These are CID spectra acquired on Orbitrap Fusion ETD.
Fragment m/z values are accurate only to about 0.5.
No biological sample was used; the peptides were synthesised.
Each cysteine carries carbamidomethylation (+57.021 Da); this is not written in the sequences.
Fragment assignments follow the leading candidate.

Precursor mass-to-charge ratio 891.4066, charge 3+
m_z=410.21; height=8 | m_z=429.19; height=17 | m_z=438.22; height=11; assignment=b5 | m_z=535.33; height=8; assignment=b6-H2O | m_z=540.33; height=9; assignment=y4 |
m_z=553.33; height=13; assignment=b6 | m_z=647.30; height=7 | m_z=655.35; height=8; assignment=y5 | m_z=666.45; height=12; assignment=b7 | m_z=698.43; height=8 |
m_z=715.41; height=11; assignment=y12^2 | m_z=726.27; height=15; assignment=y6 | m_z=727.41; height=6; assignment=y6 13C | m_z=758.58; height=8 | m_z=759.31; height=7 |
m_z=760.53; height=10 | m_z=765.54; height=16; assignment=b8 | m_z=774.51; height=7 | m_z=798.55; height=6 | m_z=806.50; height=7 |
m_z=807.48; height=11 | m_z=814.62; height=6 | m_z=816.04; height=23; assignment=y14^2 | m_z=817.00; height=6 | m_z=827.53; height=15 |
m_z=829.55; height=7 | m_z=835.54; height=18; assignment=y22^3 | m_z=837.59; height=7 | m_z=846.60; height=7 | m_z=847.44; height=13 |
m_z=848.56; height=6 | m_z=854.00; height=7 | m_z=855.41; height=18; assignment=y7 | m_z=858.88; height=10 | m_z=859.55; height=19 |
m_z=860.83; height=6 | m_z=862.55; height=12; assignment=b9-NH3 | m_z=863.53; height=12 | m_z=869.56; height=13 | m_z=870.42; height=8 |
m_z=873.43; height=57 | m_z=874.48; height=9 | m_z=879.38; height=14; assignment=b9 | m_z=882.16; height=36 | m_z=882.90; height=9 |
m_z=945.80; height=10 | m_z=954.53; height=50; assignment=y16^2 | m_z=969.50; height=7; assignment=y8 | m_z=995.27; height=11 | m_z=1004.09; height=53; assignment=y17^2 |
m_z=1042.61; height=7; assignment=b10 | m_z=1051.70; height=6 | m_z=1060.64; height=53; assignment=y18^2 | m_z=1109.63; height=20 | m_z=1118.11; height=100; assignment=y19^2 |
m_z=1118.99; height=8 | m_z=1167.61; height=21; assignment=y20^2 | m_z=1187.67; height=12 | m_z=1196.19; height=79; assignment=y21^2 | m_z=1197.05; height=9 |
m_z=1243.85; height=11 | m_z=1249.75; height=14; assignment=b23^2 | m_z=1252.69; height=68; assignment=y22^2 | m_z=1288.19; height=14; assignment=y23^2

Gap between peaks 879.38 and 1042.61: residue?
The distance between the peaks is 163.23, which fits the residue mass of tyrosine (Y), 163.06.

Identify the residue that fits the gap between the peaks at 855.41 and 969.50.
The residue mass of asparagine (N) is 114.04, which matches the gap of 114.09.

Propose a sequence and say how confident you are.
1. PALGVDIVNYNSGCNENEADHLDR, probability 99%

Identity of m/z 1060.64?
The signal at m/z 1060.64 is annotated y18^2: the last 18 residues (IVNYNSGCNENEADHLDR), charge 2+.

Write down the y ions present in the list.
y4, y5, y6, y7, y8, y12, y14, y16, y17, y18, y19, y20, y21, y22 and y23.

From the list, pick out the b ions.
b5, b6, b7, b8, b9, b10 and b23.